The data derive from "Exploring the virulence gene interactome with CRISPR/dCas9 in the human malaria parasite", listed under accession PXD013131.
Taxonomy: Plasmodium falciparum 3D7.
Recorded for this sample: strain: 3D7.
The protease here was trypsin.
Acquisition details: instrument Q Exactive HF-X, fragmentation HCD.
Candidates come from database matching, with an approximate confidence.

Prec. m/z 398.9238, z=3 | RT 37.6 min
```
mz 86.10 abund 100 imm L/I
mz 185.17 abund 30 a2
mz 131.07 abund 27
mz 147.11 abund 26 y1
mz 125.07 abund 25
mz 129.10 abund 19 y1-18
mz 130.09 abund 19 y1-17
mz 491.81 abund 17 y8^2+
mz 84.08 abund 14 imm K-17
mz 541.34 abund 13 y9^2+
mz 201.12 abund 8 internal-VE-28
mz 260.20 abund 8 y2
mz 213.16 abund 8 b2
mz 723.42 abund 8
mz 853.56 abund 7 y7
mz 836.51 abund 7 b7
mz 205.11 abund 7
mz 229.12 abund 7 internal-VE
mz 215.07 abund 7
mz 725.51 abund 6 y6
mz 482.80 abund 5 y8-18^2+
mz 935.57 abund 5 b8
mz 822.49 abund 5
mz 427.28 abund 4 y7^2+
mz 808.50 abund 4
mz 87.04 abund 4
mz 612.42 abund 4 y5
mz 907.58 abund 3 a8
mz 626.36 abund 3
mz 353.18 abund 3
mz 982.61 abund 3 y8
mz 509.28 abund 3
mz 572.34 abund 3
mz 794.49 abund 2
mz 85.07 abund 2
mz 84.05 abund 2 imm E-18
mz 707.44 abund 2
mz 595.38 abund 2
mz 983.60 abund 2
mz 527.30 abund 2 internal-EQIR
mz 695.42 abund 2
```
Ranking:
- IVEQIRPVIK, 99%
Elemental formula: C55H99N15O14
Theoretical neutral mass: 1193.7496 Da
Bond coverage: 8 of 9
Precursor neutral mass: 1193.750 Da